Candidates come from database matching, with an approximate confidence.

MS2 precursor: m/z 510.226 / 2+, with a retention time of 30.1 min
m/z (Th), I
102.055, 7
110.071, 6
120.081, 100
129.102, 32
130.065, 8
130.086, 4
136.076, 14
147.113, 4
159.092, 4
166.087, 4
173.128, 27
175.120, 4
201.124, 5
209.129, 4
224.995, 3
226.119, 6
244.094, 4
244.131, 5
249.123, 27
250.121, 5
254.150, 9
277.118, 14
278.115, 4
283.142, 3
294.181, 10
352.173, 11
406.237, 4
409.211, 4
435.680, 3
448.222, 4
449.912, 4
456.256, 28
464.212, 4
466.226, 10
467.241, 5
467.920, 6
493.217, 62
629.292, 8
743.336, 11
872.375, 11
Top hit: FENYGDKF 0.99
Theoretical neutral mass: 1018.4396 Da
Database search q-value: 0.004
Protein match: Heterogeneous nuclear ribonucleoprotein U-like protein 1 (HNRNPUL1, Q9BUJ2)
Residues: 316-323
Specificity: one end was not made by the enzyme
Fragment ions: y1 (166.087) | y2 (294.181) | y3 (409.211) | y4 (466.226) | y5 (629.292) | y6 (743.336) | y7 (872.375) | b2 (277.118) | y4-H2O (448.222) | a2 (249.123) | int EN (244.094) | int DK (244.131) | int NY (278.115) | int YGDK (464.212) | imm. E (102.055) | imm. F (120.081) | imm. Y (136.076)

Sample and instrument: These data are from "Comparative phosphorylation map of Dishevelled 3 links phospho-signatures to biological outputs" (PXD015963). The sample originates from Homo sapiens. The study maps phosphorylation of human DVL3 induced by eight kinases (CK1ε, NEK2, PLK1, CK2α, RIPK4, PKCδ, TTBK2, Aurora A) to link phospho-signatures to function. FLAG-DVL3 was overexpressed in HEK293T cells alone (two controls per experiment) or with one kinase in three independent experiments. Immunoprecipitated DVL3 was analysed both unenriched (site occupancy) and after TiO2 phosphopeptide enrichment. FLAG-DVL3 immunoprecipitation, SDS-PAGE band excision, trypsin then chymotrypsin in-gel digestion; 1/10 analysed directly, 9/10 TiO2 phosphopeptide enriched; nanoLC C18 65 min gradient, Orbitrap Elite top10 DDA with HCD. Digestion of the proteins employed trypsin. Acquisition: HCD on LTQ Orbitrap Elite.